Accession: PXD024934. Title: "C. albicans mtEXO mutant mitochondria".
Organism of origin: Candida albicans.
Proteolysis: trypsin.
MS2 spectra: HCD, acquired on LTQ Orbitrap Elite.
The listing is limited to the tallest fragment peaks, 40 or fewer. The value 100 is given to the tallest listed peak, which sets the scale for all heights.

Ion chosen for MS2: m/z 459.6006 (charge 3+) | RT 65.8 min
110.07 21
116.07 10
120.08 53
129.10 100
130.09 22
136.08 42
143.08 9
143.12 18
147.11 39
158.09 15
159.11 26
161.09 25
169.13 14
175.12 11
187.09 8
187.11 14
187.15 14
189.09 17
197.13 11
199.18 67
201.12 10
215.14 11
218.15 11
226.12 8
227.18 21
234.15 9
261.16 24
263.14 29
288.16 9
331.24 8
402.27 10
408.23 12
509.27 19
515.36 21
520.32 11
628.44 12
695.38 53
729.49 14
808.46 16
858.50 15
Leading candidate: VSGFKPVTIDVSK - 0.75
Assigned peaks:
imm F	120.08
y1-H2O	129.10
y1-NH3	130.09
y1	147.11
a2	159.11
b2	187.11
b3-H2O	226.12
y2	234.15
y8	858.50